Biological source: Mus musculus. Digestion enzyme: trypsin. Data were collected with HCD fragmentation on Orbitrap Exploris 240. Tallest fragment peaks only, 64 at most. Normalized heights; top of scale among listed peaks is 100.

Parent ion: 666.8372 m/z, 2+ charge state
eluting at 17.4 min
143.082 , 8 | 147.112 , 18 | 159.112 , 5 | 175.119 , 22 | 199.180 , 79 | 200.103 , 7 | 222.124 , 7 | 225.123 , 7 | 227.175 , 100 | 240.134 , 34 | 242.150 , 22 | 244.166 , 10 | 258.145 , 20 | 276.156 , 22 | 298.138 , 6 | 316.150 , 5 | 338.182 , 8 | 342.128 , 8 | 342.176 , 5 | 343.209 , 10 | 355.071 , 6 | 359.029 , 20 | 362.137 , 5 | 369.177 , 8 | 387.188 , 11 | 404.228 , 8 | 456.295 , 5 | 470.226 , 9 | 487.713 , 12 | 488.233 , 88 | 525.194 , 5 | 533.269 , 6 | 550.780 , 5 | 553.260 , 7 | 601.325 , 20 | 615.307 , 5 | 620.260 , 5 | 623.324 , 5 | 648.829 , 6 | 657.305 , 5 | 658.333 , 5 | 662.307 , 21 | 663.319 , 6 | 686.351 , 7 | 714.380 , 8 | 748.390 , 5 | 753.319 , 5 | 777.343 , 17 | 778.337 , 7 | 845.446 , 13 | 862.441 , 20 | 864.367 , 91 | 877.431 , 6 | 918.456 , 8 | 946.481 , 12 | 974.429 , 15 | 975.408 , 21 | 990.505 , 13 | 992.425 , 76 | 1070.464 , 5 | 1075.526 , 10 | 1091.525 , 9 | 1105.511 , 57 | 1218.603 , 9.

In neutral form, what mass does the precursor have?
Result 1331.660 Da; calc: (m/z − 1.00728) × 2.

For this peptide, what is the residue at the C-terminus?
K = lysine.

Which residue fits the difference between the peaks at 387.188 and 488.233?
A residue mass of 101.048, that of threonine (T), matches the observed gap of 101.045.

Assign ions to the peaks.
{"147.112": "y1", "276.156": "y2", "601.325": "y5", "946.481": "y8", "1075.526": "y9", "258.145": "b2", "387.188": "b3", "488.233": "b4", "845.446": "b7", "240.134": "b2-H2O", "369.177": "b3-H2O", "470.226": "b4-H2O", "658.333": "p-NH3++", "342.128": "internal PDE", "362.137": "internal ETM"}

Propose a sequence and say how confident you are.
EKETMIIPDEK
Chance of being right: 99%